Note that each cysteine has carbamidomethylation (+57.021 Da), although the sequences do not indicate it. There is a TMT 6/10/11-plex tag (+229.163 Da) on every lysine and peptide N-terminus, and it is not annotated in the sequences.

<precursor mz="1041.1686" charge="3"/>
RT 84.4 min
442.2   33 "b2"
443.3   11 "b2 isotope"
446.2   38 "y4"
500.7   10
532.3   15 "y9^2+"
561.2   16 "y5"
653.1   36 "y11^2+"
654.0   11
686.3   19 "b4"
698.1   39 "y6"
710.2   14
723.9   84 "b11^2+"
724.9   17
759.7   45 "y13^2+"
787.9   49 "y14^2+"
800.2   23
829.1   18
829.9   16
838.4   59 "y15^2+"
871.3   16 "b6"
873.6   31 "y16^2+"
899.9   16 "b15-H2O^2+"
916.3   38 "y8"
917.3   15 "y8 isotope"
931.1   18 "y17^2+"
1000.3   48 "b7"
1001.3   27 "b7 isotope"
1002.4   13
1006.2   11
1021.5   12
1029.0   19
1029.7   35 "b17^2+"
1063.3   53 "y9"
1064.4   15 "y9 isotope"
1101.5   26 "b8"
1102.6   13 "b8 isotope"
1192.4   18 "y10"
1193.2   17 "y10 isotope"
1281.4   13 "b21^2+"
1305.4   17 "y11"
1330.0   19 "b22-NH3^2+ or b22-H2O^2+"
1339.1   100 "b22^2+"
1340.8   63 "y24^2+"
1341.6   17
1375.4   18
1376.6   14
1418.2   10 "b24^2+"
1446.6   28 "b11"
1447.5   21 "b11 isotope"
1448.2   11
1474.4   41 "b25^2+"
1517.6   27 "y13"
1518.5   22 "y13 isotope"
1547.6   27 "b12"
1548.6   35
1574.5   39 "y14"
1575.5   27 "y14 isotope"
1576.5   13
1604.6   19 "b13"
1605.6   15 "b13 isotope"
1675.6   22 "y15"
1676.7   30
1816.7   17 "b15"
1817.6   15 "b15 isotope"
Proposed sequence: VLPFNAETCNATGPDLEFSMHDGTIR [99%]
Modifications: only the fixed ones; Precursor error: -0.3 ppm; Share of listed intensity explained: 82%; Backbone bonds with an ion: 19 of 25; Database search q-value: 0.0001; From protein: WD repeat-containing protein 47 (Wdr47, Q8CGF6); Residues: 688-713; Protein's organism: Mus musculus; Residues the ladder does not order: V1-L2, P3-F4, N5-A6, P14-D15, S19-M20, G23-T24

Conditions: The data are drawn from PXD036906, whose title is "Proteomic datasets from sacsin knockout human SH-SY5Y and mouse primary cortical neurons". Biological source: Mus musculus. Digestion of the proteins employed trypsin. The data were collected using CID fragmentation. Fragment masses are of low resolution, good to about 0.5 m/z.